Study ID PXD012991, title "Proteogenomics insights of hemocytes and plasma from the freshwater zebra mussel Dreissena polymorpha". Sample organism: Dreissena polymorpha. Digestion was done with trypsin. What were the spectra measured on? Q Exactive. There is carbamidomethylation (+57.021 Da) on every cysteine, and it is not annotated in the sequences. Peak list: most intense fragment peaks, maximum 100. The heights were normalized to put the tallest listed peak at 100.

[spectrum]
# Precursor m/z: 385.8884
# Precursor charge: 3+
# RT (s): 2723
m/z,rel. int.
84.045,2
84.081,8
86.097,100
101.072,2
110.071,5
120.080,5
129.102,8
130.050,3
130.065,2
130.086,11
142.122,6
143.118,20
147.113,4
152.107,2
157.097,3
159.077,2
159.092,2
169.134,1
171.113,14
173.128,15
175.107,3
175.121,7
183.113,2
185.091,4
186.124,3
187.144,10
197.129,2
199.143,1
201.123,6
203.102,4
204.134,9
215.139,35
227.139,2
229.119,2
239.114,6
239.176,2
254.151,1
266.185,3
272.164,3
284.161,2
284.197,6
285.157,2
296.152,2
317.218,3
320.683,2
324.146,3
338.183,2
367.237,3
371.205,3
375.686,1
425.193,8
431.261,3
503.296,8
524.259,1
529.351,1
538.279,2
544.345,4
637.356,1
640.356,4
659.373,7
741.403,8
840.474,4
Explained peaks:
84.081 → imm K-NH3
86.097 → imm L/I
110.071 → imm H
129.102 → y1-H2O
130.086 → y1-NH3
143.118 → LG-CO internal
147.113 → y1
159.092 → imm W
171.113 → LG internal
173.128 → TV-CO internal
175.107 → TT-CO internal
183.113 → TV-H2O internal
185.091 → TT-H2O internal
186.124 → y2-H2O
187.144 → a2
197.129 → b2-H2O
201.123 → TV internal
203.102 → TT internal
204.134 → y2
215.139 → b2
239.114 → TH internal
296.152 → HW-CO internal
317.218 → y3
320.683 → y5^2
324.146 → HW internal
338.183 → VTH internal
371.205 → y6^2
425.193 → THW internal
503.296 → y4
524.259 → VTHW internal
538.279 → THWL internal
640.356 → y5
741.403 → y6
840.474 → y7
Leading candidate: ITTVTHWLGK, 99%
PTMs: none
Matched intensity: 80%
Bond coverage: 8 of 9
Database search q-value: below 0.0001
Measured neutral mass: 1154.643 Da